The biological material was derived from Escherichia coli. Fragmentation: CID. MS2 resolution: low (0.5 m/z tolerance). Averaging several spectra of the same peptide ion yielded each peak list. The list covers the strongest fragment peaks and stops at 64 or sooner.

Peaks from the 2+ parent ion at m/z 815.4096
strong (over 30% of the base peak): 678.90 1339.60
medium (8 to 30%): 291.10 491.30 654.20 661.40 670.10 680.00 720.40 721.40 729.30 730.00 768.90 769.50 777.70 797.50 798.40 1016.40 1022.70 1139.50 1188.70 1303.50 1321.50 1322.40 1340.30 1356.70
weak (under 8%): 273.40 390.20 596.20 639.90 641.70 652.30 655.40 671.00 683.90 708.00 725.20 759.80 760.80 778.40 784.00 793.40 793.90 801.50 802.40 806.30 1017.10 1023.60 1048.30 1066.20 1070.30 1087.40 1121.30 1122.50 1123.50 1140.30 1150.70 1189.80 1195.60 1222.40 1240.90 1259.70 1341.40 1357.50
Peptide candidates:
1. TATPATASQFYTVKSG, probability 0.99
PTMs: none | Elemental formula: C72H112N18O25 | Theoretical neutral mass: 1628.8046 Da | Taxon: Escherichia coli
Peak assignments:
- y3, 291.10
- y4, 390.20
- y5, 491.30
- y6, 654.20
- y7, 801.50
- y9, 1016.40
- y10, 1087.40
- y11, 1188.70
- y12, 1259.70
- y13, 1356.70
- y13++, 678.90
- y14++, 729.30
- b11, 1139.50
- b13, 1339.60
- y14-H2O++, 720.40
- b7-H2O, 596.20
- b12-H2O, 1222.40
- b13-H2O, 1321.50
- b11 M+1, 1140.30
- y11 M+1, 1189.80
- b13-H2O M+1, 1322.40
- y13 M+1, 1357.50